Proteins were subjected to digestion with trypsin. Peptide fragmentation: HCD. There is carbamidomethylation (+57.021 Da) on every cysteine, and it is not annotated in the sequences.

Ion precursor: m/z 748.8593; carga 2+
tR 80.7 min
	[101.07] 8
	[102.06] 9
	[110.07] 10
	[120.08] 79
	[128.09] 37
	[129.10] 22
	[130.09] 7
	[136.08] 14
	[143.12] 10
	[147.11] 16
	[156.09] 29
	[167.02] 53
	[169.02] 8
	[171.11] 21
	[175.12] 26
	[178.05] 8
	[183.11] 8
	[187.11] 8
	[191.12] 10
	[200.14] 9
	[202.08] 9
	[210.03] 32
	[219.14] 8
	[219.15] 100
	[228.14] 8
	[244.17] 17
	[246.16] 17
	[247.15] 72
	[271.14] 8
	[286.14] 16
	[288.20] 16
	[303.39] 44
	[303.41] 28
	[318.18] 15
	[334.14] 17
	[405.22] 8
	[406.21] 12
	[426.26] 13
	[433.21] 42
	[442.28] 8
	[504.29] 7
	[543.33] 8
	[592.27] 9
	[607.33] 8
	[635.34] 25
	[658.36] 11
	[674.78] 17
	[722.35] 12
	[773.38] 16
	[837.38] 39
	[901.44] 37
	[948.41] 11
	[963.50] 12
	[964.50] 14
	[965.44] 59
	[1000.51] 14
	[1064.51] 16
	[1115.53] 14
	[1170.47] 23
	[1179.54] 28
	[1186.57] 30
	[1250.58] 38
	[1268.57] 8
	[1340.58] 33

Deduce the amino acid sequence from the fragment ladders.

For precursor m/z 748.8593 and charge 2+: neutral mass 1495.704 Da.

Reading the y ions from the C-terminus, with water plus a proton (19.018) as the start:
y1 175.12: +156.10 = R
y2 246.16: +71.04 = A
y(n) 607.33: +361.17 = an unassigned stretch
y(n) 722.35: +115.02 = D
y(n) 837.38: +115.03 = D
y(n) 965.44: +128.06 = Q
y(n) 1064.51: +99.07 = V
y(n) 1179.54: +115.03 = D
y(n) 1250.58: +71.04 = A
Intact peptide (MH+) less the final y ion: 246.13 = a gap (could be F + V, in either order)

In the b series, reading runs from the N-terminus and begins at a proton (1.007):
b2 247.15: +246.14 = a gap (could be F + V, in either order)
b3 318.18: +71.03 = A
b4 433.21: +115.03 = D

From these steps alone: (246.14 Da)ADVQDD(361.17 Da)AR.

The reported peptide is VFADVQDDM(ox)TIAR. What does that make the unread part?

246.14: VF, 246.137 by calculation
361.17: M(ox)TI, 361.167 by calculation
Calculated mass 1495.698 Da; observed 1495.704 Da.

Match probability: 0.99
Fragment matches: a2 (219.15); imm. F (120.08); b2 (247.15); y8 (965.44); b4 (433.21); y7 (837.38); y11 (1250.58); y8-64 (901.44); y11-64 (1186.57); y10 (1179.54); y1 (175.12); int(FAD) (334.14); y2 (246.16); int(ADV) (286.14); y7-64 (773.38); y9 (1064.51); b3 (318.18); y9-64 (1000.51); y10-64 (1115.53); y6 (722.35); y6-64 (658.36); y8-17 (948.41); int(VQ-28) (200.14); y5 (607.33); a4 (405.22); y5-64 (543.33); y4-18 (442.28); int(VQ) (228.14); imm. Q (101.07)